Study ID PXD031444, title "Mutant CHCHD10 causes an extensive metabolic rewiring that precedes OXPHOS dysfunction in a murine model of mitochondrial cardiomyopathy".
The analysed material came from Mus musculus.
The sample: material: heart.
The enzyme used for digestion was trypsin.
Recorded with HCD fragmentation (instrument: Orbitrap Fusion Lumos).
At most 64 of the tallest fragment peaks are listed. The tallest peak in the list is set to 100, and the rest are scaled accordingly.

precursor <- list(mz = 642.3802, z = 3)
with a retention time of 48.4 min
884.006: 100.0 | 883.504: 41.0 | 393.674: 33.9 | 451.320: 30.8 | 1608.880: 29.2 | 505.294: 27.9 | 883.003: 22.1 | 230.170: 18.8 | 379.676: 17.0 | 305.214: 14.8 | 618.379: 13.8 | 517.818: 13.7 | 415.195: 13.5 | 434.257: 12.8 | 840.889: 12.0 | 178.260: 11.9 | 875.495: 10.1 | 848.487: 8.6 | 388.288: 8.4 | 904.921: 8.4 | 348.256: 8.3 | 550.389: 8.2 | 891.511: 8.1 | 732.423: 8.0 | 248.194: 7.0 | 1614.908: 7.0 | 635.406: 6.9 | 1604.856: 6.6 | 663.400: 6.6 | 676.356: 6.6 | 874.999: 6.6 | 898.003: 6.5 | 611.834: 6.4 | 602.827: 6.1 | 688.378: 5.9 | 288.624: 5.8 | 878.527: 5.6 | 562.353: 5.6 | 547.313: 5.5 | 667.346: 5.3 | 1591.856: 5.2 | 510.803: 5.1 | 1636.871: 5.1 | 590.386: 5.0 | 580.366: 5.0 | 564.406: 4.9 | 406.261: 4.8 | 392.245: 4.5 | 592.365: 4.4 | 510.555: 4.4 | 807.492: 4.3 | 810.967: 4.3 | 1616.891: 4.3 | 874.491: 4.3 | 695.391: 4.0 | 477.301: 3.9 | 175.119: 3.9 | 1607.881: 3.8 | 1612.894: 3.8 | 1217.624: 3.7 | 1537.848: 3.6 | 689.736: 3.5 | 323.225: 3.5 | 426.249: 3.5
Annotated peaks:
y1 +K[+304.2071] 451.320
y2 +V 550.389
y5 +GAE 807.492
y6 +A 878.527
y7^2+ +R 517.818
b1 +[+304.2071]-S 392.245
b3 +LS 592.365
b4 +A 663.400
b6 +ID 891.511
b11^2+ 688.378
a4 635.406
tag ion 305.214
First choice: [+304.2071]-SLSAIDRAGAEVK[+304.2071] [probable]
Modified residues: a TMTpro tag on the N-terminus and a TMTpro tag on K13; Precursor mass error: -2.6 ppm; Observed mass: 1924.119 Da